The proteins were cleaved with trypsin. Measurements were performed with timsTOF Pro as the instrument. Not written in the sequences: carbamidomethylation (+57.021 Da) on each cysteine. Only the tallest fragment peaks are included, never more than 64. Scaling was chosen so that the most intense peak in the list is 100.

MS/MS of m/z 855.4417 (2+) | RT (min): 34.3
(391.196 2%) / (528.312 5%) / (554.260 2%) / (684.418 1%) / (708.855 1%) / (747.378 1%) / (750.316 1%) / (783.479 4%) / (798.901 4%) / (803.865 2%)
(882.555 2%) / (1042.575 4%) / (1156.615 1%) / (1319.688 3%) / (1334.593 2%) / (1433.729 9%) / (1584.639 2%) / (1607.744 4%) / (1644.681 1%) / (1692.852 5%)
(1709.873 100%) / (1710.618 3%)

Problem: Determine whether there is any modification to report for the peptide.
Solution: No, none.

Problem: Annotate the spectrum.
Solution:
y6: 528.312
y7 +R: 684.418
y8 +V: 783.479
y9 +V: 882.555
y10 +C: 1042.575
y11 +N: 1156.615
y12 +Y: 1319.688
y13 +N: 1433.729
y14 2+ +Y: 798.901
b3 +LYN: 391.196
b4 +Y: 554.260
y13-NH3 2+: 708.855
parent: 1709.873

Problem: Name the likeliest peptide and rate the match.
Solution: LYNYNCVVRPAAAAK, 99%

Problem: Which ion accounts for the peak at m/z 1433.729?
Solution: The peak at m/z 1433.729 is y13: the last 13 residues (NYNCVVRPAAAAK), charge 1+.

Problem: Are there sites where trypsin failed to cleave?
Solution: Missed sites: 0.

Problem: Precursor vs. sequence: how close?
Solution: The theoretical value, m/z 855.4432, yields a relative error of -1.8 ppm.